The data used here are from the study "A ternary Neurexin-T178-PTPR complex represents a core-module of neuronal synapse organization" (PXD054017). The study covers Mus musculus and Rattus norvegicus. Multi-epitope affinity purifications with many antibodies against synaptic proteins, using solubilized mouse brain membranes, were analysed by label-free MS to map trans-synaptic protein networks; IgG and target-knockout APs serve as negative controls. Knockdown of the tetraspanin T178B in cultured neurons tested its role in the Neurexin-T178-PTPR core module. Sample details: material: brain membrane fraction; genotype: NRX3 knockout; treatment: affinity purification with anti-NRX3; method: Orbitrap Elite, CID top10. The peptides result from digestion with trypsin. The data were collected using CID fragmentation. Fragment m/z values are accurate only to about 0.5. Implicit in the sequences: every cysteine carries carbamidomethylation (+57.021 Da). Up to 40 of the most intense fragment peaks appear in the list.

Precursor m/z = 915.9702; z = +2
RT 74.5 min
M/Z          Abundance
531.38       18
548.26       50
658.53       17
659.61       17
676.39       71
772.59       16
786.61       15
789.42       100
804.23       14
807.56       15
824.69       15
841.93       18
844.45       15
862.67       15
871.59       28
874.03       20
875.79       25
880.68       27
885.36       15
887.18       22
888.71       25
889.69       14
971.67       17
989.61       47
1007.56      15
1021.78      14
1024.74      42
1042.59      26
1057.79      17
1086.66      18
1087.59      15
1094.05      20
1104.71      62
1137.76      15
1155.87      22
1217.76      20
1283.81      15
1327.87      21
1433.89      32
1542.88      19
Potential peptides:
1) ANVISELN[Deamidated]SILQQMNR (near certain, 99%)
Elemental formula: C76H131N23O27S
Monoisotopic mass: 1829.9305 Da
Mass error: -2.6 ppm
Share of listed intensity explained: 63%
Measured neutral mass: 1829.926 Da
Residues whose order the peaks leave open: N2-I4, S5-E6, S9-I10, Q13-M14, N15-R16
Peak labels:
m/z 548.26: y4
m/z 676.39: y5
m/z 789.42: y6
m/z 989.61: y8
m/z 1104.71: y9
m/z 1217.76: y10
m/z 1433.89: y12
m/z 880.68: y15^2+
m/z 1042.59: b10
m/z 1155.87: b11
m/z 1283.81: b12
m/z 1542.88: b14
m/z 531.38: y4-NH3
m/z 658.53: y5-H2O
m/z 971.67: y8-H2O
m/z 1086.66: y9-H2O
m/z 1024.74: b10-H2O
m/z 1137.76: b11-H2O
m/z 1087.59: y9-H2O M+1